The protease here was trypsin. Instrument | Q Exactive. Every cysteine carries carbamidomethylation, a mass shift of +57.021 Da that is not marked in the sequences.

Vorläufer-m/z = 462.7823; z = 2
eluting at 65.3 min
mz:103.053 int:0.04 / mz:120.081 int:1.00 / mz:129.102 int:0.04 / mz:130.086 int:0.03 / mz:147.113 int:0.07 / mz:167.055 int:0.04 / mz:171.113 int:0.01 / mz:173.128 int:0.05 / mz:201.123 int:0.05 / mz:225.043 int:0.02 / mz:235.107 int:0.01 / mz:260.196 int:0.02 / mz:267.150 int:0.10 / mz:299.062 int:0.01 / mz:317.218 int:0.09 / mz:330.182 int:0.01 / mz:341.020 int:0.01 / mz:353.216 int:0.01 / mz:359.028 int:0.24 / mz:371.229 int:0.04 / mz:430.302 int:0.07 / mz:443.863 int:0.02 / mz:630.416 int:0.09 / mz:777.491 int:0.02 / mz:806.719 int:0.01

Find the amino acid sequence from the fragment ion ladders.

Given a precursor m/z of 462.7823 and a charge of 2+, the neutral mass equals 923.550 Da.

From the C-terminus, the y series, with water plus one proton (19.018) as its origin:
y1 147.113: +128.095 = K
y2 260.196: +113.083 = L/I
y3 317.218: +57.022 = G
y4 430.302: +113.084 = L/I
y6 630.416: +200.114 = tentatively L/I + S, or T + V, order unknown
y7 777.491: +147.075 = F
Step from the last y ion to MH+: 147.07 = F

Together the steps give FF[gap 200.114]LGLK, with each open stretch written as its mass. Read L as L or I.

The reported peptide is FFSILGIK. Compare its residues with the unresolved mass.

The gap of 200.114 is SI, calculated 200.116.
Total: 923.548 Da calculated, 923.550 Da from the precursor.

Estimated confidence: secure
Labelled peaks: 120.081 -> immonium F; 267.150 -> a2; 630.416 -> y6; 317.218 -> y3; 147.113 -> y1; 430.302 -> y4; 173.128 -> internal-SI-CO; 201.123 -> internal-SI; 129.102 -> y1-H2O; 371.229 -> internal-SILG; 130.086 -> y1-NH3; 260.196 -> y2; 777.491 -> y7; 171.113 -> internal-LG; 235.107 -> internal-FS